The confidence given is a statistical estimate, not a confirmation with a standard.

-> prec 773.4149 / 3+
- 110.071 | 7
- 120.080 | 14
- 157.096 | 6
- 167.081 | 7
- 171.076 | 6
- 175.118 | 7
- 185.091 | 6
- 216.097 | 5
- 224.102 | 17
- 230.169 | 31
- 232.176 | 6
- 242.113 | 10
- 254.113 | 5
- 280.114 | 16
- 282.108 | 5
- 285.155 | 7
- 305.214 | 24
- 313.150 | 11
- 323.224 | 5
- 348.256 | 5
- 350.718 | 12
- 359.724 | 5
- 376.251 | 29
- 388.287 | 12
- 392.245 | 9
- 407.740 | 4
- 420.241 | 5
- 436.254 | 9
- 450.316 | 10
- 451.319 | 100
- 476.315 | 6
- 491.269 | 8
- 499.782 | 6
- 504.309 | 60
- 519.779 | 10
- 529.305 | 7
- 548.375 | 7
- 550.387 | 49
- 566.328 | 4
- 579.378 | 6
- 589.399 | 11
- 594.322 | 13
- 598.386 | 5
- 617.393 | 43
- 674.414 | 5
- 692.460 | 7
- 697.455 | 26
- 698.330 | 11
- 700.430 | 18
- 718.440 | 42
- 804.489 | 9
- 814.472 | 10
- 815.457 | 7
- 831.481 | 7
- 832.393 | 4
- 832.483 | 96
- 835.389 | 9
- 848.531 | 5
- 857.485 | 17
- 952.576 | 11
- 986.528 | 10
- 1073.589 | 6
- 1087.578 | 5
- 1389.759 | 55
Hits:
* (+304.21)-AQITNPSGASTEC(+57.02)FVK(+304.21) [high, 99%]
PTMs: a TMTpro tag on the N-terminus, carbamidomethylation on C13 and a TMTpro tag on K16
Monoisotopic mass: 2317.2233 Da
Precursor error: -0.2 ppm
Cleavages seen: 12 of 15
Observed mass: 2317.223 Da
Order taken from the database: P6-G8, A9-S10
Ion assignments:
- 110.071 | 7 ?
- 120.080 | 14 immonium F
- 157.096 | 6 int. PS-CO
- 167.081 | 7 int. PS-H2O
- 171.076 | 6 ?
- 175.118 | 7 ?
- 185.091 | 6 int. PS
- 216.097 | 5 int. TN
- 224.102 | 17 int. PSG-H2O
- 230.169 | 31 ?
- 232.176 | 6 ?
- 242.113 | 10 int. PSG
- 254.113 | 5 ?
- 280.114 | 16 ?
- 282.108 | 5 ?
- 285.155 | 7 ?
- 305.214 | 24 intact tag
- 313.150 | 11 int. TNP
- 323.224 | 5 ?
- 348.256 | 5 a1
- 350.718 | 12 ?
- 359.724 | 5 ?
- 376.251 | 29 b1
- 388.287 | 12 ?
- 392.245 | 9 ?
- 407.740 | 4 ?
- 420.241 | 5 ?
- 436.254 | 9 ?
- 450.316 | 10 ?
- 451.319 | 100 y1
- 476.315 | 6 a2
- 491.269 | 8 ?
- 499.782 | 6 ?
- 504.309 | 60 b2
- 519.779 | 10 ?
- 529.305 | 7 ?
- 548.375 | 7 ?
- 550.387 | 49 y2
- 566.328 | 4 ?
- 579.378 | 6 ?
- 589.399 | 11 a3
- 594.322 | 13 ?
- 598.386 | 5 ?
- 617.393 | 43 b3
- 674.414 | 5 ?
- 692.460 | 7 ?
- 697.455 | 26 y3
- 698.330 | 11 ?
- 700.430 | 18 b4-H2O
- 718.440 | 42 b4
- 804.489 | 9 a5
- 814.472 | 10 b5-H2O
- 815.457 | 7 b5-NH3
- 831.481 | 7 ?
- 832.393 | 4 ?
- 832.483 | 96 b5
- 835.389 | 9 ?
- 848.531 | 5 ?
- 857.485 | 17 y4
- 952.576 | 11 ?
- 986.528 | 10 y5
- 1073.589 | 6 b8
- 1087.578 | 5 y6
- 1389.759 | 55 ?

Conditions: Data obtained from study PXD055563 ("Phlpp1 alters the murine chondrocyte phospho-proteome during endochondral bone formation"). The sample material stems from Mus musculus. Sample conditions: material: chondrocytes; extract: total protein (unenriched); fraction: 05. The proteins had been digested by trypsin. Spectrometer: Orbitrap Fusion Lumos.